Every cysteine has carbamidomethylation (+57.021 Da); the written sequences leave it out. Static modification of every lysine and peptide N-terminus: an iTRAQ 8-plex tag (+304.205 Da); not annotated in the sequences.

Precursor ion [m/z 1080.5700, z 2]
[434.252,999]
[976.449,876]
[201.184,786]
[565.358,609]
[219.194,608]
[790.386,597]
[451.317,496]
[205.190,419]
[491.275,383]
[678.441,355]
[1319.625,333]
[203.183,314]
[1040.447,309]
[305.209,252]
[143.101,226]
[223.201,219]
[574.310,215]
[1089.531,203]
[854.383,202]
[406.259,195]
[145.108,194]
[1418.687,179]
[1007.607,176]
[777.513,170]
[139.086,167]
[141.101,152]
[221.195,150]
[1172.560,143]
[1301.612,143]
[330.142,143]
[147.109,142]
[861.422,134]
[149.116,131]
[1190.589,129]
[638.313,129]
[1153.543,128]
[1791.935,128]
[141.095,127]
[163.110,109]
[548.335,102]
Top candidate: EGM[Oxidation]TDADLTEVINK, confident
Modified residues: oxidation on M3; Chemical formula: C77[13C]14H154N22[15N]2O33S; Monoisotopic mass: 2159.1241 Da; Precursor mass error: +0.6 ppm; Share of listed intensity explained: 61%; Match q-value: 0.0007; Protein match: S-adenosylmethionine synthase (PHATRDRAFT_bd913, B7S466); Organism: Phaeodactylum tricornutum; Observed mass: 2159.125 Da; Residues whose order the peaks leave open: T4-D5, A6-D7, T9-E10
Peak identities:
- y1, 451.317
- y2, 565.358
- y3, 678.441
- y4, 777.513
- y6, 1007.607
- b1, 434.252
- b2, 491.275
- b3, 638.313
- b5, 854.383
- b7, 1040.447
- b8, 1153.543
- y2-NH3, 548.335
- b3-CH4SO, 574.310
- b5-CH4SO, 790.386
- b6-CH4SO, 861.422
- b7-CH4SO, 976.449
- b8-CH4SO, 1089.531
- b10-CH4SO, 1319.625
- b11-CH4SO, 1418.687
- a1, 406.259
- cleaved tag, 305.209

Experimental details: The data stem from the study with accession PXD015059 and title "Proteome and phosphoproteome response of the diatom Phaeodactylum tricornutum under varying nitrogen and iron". The sample is from Phaeodactylum tricornutum. The sample: material: cells. Proteolysis: trypsin. Data acquired on LTQ Orbitrap Velos.